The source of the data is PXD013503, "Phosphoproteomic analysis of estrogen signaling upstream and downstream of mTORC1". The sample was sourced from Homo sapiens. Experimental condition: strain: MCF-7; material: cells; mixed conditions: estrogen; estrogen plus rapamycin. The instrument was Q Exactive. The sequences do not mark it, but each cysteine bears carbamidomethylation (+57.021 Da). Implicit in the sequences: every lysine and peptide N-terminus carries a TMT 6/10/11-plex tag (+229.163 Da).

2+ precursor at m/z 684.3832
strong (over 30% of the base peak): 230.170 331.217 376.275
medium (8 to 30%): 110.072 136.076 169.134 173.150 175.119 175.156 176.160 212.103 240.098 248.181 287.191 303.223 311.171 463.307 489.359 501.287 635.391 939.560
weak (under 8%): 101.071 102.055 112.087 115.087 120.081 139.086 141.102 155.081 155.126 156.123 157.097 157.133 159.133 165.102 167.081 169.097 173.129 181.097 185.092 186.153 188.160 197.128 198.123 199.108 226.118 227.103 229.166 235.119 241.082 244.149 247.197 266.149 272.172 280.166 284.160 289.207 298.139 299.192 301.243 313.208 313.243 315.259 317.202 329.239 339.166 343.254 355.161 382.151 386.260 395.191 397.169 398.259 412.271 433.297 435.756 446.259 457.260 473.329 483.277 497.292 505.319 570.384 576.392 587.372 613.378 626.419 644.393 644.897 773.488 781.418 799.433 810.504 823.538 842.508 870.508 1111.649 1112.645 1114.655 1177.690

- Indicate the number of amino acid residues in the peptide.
  7 residues in total.

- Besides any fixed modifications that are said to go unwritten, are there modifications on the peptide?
  Yes, it carries phosphorylation on S3.

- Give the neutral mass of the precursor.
  1366.752 Da, found by subtracting 1.00728 from the m/z and multiplying the difference by 2.

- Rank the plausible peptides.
  TPS(ph)FHIK
How sure: 0.90

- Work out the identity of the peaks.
  Imm-H (110.072) | Imm-F (120.081) | cleaved tag (230.170) | a1 (303.223) | b1 (331.217) | y1 (376.275) | y2 (489.359) | b3-H3PO4 (497.292) | y3 (626.419) | precursor-H3PO4(2+) (635.391) | y4 (773.488) | b5-H3PO4 (781.418) | y5-H3PO4 (842.508) | y6-H3PO4 (939.560)

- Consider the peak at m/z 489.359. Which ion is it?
  The peak at m/z 489.359 belongs to y2, i.e. the last 2 residues (IK), charge 1+.

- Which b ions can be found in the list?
  b1.

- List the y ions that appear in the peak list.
  y1, y2, y3 and y4.

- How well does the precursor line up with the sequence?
  By calculation the m/z is 684.3781, which means an error of +7.5 ppm.